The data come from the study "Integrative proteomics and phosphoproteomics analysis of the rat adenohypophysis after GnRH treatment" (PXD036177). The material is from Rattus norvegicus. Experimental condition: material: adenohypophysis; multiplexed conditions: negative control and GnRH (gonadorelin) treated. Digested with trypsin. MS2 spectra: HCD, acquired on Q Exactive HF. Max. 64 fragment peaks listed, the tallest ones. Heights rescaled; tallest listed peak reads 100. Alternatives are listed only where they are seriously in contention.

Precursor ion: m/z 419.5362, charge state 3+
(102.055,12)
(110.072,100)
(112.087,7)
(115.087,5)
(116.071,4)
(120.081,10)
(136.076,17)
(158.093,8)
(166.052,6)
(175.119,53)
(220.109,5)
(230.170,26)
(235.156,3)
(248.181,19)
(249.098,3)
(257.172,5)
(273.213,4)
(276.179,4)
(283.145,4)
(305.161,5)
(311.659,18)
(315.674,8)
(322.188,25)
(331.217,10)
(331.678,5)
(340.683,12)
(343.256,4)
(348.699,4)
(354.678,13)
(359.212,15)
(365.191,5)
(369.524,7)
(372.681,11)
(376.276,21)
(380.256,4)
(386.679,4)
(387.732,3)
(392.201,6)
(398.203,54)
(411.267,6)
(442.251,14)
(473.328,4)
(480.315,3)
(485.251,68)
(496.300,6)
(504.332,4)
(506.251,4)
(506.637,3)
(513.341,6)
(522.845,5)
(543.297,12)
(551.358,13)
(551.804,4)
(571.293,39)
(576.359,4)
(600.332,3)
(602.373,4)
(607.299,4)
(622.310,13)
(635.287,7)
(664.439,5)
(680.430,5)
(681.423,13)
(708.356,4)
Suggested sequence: (+229.16)-EM(+15.99)EHYFR, 99%
Formula: C53[13C]4H82N13[15N]O16S
Cleavages seen: 6 of 6
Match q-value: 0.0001
From protein: Phosphoacetylglucosamine mutase (Pgm3, A6I1U8)
Organism: Rattus norvegicus
Order not fixed by the main ion series: none
Peak annotations: 102.055 [Imm-E], 110.072 [Imm-H], 112.087 [Imm-R-NH3], 120.081 [Imm-F], 136.076 [Imm-Y], 158.093 [y1-NH3], 175.119 [y1], 230.170 [tag ion], 305.161 [y2-NH3], 311.659 [y4²⁺], 322.188 [y2], 331.217 [a1], 359.212 [b1], 386.679 [b4²⁺], 398.203 [parent-CH4SO³⁺], 442.251 [b2-CH4SO], 485.251 [y3], 506.251 [b2], 571.293 [b3-CH4SO], 607.299 [a3], 622.310 [y4], 635.287 [b3], 708.356 [b4-CH4SO]